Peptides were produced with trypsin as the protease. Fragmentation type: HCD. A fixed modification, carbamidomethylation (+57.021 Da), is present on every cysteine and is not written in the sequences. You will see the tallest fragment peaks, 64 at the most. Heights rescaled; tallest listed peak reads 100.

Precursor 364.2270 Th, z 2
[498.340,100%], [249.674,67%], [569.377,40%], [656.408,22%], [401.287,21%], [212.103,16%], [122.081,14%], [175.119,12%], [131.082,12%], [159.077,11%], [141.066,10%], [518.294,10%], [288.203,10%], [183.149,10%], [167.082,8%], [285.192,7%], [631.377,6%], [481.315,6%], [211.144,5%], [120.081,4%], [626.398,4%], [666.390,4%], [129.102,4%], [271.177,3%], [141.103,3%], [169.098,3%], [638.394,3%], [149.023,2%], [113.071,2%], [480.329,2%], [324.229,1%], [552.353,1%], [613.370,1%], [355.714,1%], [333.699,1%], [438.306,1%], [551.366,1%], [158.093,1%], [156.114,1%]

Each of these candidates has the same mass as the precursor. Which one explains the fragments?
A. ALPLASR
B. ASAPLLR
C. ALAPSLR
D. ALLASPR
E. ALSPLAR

The peptide is ASAPLLR (B). Match counts for b and y ions: 2 for A, 9 for B, 3 for C, 2 for D and 2 for E.

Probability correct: 99%
Peak labels: {"498.340": "y4", "249.674": "y4²⁺", "569.377": "y5", "656.408": "y6", "401.287": "y3", "212.103": "b3-H2O", "175.119": "y1", "131.082": "a2", "159.077": "b2", "141.066": "b2-H2O", "288.203": "y2", "183.149": "int PL-CO", "285.192": "y5²⁺", "481.315": "y4-NH3", "211.144": "int PL", "271.177": "y2-NH3", "141.103": "int AP-CO", "169.098": "int AP", "638.394": "y6-H2O", "480.329": "y4-H2O", "324.229": "int PLL", "552.353": "y5-NH3", "355.714": "parent-NH3²⁺", "158.093": "y1-NH3"}